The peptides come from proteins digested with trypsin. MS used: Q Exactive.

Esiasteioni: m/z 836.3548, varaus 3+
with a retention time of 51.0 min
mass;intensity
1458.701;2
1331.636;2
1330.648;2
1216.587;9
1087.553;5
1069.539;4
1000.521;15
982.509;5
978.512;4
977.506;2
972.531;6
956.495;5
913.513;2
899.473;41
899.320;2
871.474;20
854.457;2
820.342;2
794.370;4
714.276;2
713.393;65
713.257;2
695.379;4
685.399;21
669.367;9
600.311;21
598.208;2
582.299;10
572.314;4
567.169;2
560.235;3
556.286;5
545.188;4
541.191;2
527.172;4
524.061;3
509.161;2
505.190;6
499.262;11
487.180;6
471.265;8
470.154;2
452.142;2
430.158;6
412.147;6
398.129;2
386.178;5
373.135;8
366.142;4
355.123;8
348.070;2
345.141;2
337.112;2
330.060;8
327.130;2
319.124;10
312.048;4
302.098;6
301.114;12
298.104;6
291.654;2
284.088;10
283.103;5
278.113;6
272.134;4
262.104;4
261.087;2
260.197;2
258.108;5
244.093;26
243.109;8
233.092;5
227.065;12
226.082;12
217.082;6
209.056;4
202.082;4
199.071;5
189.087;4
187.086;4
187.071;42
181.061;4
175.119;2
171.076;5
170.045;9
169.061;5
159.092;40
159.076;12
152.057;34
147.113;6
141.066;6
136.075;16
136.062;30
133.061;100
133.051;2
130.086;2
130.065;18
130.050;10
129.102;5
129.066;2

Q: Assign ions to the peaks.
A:
y1+ +N: 133.061
y2+ +E: 262.104
y3+ +G: 319.124
y5+ +GE: 505.190
b2+ +RD: 272.134
b3+ +N: 386.178
b4+ +L: 499.262
b5+ +T: 600.311
b6+ +L: 713.393
b7+ +W: 899.473
b8+ +T: 1000.521
b9+ +S: 1087.553
b10+ +E: 1216.587
b11+ +N: 1330.648
b12+ +Q: 1458.701
y2-H2O+: 244.093
y3-H2O+: 301.114
y3-NH3+: 302.098
y4-H2O+: 430.158
y5-H2O+: 487.180
b5-H2O+: 582.299
b5-H2O++: 291.654
b6-H2O+: 695.379
b8-H2O+: 982.509
b9-H2O+: 1069.539
a4+: 471.265
a5+: 572.314
a6+: 685.399
a7+: 871.474
a8+: 972.531
int AG: 129.066
int EG-CO: 159.076
int EG-H2O: 169.061
int TS-H2O: 171.076
int EG: 187.071
int TS: 189.087
int SE-H2O: 199.071
int SE: 217.082
int NQ: 243.109
int AGE: 258.108
int EGDA: 373.135
imm W: 159.092

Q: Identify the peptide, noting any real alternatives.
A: RDNLTLWTSENQGDEGDAGEGEN, 99%

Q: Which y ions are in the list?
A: y1, y2, y3 and y5.